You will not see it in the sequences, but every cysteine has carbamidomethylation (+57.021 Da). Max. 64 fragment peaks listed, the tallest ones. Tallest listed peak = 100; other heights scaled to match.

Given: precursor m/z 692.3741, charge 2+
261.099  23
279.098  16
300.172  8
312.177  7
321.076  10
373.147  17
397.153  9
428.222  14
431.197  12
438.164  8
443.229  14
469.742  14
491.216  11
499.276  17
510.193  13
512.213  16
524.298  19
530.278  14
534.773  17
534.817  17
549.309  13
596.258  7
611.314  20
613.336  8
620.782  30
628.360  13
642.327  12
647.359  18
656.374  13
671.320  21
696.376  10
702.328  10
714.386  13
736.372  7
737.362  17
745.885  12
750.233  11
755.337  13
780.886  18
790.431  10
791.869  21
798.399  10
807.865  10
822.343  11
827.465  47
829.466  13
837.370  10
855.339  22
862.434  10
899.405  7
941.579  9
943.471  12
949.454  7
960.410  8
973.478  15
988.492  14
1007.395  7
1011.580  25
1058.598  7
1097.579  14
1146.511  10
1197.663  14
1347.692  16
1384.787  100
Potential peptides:
1. WGEALIQVSQPR | 0.90
Modifications: none
Precursor mass error: +2.2 ppm
Share of listed intensity explained: 14%
Bonds covered: 5 of 11
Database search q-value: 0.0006
Species: Escherichia coli
Neutral mass: 1382.734 Da
Residues whose order the peaks leave open: G2-E3, A4-L5, V8-R12
Ions assigned: b3 373.147 | y6-H2O 696.376 | y6 714.386 | b7 798.399 | y7 827.465 | y9 1011.580 | y11 1197.663

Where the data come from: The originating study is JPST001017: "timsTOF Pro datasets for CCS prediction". The sample under study is from Escherichia coli. Conditions of this sample: run type: fraction series; extract: tryptic digest, SCX StageTip fractionation; fraction: SCX fraction 1. Enzymatic digestion was performed using trypsin. Acquisition instrument: timsTOF Pro.